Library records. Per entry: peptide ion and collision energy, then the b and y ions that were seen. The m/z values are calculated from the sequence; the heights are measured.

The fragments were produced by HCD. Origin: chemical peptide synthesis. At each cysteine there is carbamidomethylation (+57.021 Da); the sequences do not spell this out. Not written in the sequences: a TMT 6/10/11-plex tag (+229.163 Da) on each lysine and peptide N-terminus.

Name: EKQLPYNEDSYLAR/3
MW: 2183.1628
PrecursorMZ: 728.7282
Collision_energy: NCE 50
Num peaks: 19
175.1190 999 y1
246.1561 190 y2
358.7390 390 b2++
359.2128 500 b1
422.7683 699 b3++
479.3103 320 b4++
522.3035 80 y4
527.8367 50 b5++
609.3355 599 y5
666.3898 50 b7++
716.4707 150 b2
724.3624 90 y6
788.4246 20 b9++
844.5293 160 b3
853.4050 30 y7
957.6133 40 b4
967.4479 50 y8
1130.5112 30 y9
1227.5641 70 y10

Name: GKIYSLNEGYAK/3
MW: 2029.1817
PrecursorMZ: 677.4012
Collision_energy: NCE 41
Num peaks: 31
287.1917 110 b1
322.7284 300 b2++
376.2757 839 y1
379.2704 380 b3++
447.3128 999 y2
460.8021 739 b4++
504.3181 949 b5++
512.2872 20 y7++
560.8602 270 b6++
610.3762 300 y3
617.8817 559 b7++
644.4496 310 b2
667.3976 749 y4
682.4030 230 b8++
710.9136 340 b9++
757.5336 180 b3
792.4453 60 b10++
796.4402 270 y5
827.9639 20 b11++
872.5059 10 y11++
910.4832 270 y6
920.5970 170 b4
1007.6290 180 b5
1023.5672 90 y7
1110.5992 120 y8
1120.7130 60 b6
1234.7560 70 b7
1273.6626 90 y9
1363.7986 30 b8
1386.7467 30 y10
1420.8201 50 b9

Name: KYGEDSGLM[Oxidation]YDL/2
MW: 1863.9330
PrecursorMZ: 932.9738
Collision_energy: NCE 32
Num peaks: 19
132.1019 10 y1
247.1288 70 y2
410.1922 30 y3
557.2276 40 y4
569.8109 110 b6++
587.4281 150 b1
598.3216 529 b7++
654.8636 999 b8++
728.3813 649 b9++
750.4915 30 b2
807.5129 30 b3
809.9130 100 b10++
867.4265 380 b11++
936.5555 50 b4
1051.5824 150 b5
1138.6145 50 b6
1195.6359 100 b7
1308.7200 120 b8
1455.7554 20 b9

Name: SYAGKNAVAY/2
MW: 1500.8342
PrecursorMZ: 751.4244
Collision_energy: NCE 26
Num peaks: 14
253.1183 10 y2
317.2022 70 b1
480.2656 60 b2
483.2946 30 b5++
540.3161 110 b6++
551.3027 60 b3
575.8347 420 b7++
608.3242 10 b4
625.3689 999 b8++
660.8875 729 b9++
951.5461 60 y7
965.5820 10 b5
1022.5832 60 y8
1185.6465 50 y9

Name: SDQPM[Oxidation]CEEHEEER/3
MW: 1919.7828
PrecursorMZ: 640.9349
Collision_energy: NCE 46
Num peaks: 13
175.1190 370 y1
304.1616 200 y2
317.2022 70 b1
350.1565 80 y5++
432.2292 959 b2
560.2878 999 b3
562.2467 240 y4
657.3405 50 b4
699.3057 210 y5
804.3759 20 b5
828.3483 120 y6
957.3908 60 y7
1117.4215 60 y8